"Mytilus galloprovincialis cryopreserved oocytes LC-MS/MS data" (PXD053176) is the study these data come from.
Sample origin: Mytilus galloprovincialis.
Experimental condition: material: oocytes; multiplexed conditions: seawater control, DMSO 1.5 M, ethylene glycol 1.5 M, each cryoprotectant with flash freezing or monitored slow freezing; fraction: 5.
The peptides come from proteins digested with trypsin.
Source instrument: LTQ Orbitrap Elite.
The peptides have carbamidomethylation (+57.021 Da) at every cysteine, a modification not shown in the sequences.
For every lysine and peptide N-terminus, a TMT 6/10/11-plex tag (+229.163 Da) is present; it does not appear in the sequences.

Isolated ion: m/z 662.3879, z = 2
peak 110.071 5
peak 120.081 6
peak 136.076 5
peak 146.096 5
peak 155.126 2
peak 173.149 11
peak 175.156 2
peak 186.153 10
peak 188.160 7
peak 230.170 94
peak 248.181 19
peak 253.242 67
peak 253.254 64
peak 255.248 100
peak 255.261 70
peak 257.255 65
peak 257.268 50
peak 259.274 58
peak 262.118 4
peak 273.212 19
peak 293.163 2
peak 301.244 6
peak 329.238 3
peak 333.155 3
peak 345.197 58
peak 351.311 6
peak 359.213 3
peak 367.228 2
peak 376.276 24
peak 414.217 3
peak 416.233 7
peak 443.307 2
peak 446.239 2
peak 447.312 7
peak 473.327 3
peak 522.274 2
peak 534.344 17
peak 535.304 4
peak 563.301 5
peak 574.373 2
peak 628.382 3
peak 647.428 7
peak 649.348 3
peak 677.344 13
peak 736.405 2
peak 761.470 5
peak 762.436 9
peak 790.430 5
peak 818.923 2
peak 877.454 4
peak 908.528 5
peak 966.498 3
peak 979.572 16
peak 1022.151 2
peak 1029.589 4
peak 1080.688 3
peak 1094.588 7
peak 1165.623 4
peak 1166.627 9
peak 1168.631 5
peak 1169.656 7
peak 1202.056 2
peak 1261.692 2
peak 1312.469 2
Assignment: N(+0.98)AFNLSAK [99%]
Elemental formula: C54[13C]8H100N12[15N]2O17
Calculated mass: 1322.7600 Da
Cleavages seen: 7 of 7
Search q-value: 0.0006
Order taken from the database: none
Annotation: Imm-F = 120.081; intact tag = 230.170; b(1) = 345.197; y(1) = 376.276; b(2) = 416.233; y(2) = 447.312; y(3) = 534.344; a(3) = 535.304; b(3) = 563.301; y(4) = 647.428; a(4) = 649.348; b(4) = 677.344; y(5) = 761.470; a(5) = 762.436; b(5) = 790.430; b(6) = 877.454; y(7) = 979.572